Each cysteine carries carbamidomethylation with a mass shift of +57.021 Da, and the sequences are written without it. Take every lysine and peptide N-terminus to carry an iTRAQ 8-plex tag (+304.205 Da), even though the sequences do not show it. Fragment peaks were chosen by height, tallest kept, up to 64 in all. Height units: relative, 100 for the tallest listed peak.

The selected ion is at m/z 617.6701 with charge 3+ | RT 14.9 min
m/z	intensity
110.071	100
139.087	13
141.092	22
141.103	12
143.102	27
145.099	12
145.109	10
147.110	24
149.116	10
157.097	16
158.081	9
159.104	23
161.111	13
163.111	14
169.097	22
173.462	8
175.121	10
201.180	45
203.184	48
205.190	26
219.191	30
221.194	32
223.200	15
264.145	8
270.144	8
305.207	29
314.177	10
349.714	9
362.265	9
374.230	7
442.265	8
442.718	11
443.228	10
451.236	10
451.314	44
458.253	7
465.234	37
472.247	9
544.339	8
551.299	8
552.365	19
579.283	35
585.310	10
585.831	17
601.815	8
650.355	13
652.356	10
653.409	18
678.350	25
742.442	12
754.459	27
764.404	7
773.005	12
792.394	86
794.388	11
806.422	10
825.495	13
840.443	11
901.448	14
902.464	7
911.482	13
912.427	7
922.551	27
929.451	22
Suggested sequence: CNVNHPATTTK
Probability: 0.99
PTMs: only the fixed ones | Elemental formula: C64[13C]14H131N23[15N]2O24S | Theoretical neutral mass: 1849.9930 Da | Precursor error: -2.4 ppm | Bonds covered: 9 of 10 | Observed mass: 1849.988 Da
Peaks accounted for: 110.071 Imm-H | 270.144 int. PAT | 451.314 y1 | 465.234 b5^2 | 552.365 y2 | 579.283 b2 | 650.355 a3 | 653.409 y3 | 678.350 b3 | 754.459 y4 | 764.404 a4 | 792.394 b4 | 825.495 y5 | 912.427 b5-17 | 922.551 y6 | 929.451 b5

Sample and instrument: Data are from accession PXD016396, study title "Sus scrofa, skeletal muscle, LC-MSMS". The material is from Sus scrofa domesticus. Sample details: run type: fraction series; strain: Duroc x Landrace x Large White crossbred; material: longissimus dorsi skeletal muscle; multiplexed diets: control (1.31% lysine), lysine deficiency (0.83% lysine), lysine rescue, pooled reference; fraction: 12. enzyme=trypsin. The peptide ions were fragmented by HCD; the mass spectrometer was Orbitrap Fusion.